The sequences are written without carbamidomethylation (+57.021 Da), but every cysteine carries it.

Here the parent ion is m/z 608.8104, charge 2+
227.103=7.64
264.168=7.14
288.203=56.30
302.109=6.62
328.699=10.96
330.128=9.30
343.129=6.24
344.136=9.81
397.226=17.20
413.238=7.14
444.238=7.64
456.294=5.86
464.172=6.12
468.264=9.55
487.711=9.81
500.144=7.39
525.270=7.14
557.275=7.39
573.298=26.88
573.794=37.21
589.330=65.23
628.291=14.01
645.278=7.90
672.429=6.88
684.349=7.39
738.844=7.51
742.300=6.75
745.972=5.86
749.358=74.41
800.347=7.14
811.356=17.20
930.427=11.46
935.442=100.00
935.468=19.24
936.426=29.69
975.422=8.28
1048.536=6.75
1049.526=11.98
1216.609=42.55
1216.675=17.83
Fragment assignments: 935.442: y7 | 749.358: y6 | 589.330: y5 | 288.203: y2 | 1216.609: precursor | 573.794: y9++ 13C | 573.298: y9++ | 397.226: int. PIW | 628.291: b5 | 468.264: b4 | 264.168: b3-H2O | 1048.536: y8
Interpretation: APIWCSVDLR - very strong
Modified residues: only the fixed ones; Explained intensity: 63%; Protein match: 2-isopropylmalate synthase (leuA, Q57BV2); Taxon: Brucella abortus; Residues the ladder does not order: S6-D8, L9-R10

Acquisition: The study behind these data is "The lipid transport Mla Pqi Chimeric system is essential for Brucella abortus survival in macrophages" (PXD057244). The origin of the sample is Brucella abortus. Sample details: material: cell lysate; extract: Strep-tag affinity pull-down of MpcA (MagStrep XT beads). Peptides were generated by digestion with trypsin. Spectrometer: timsTOF Pro.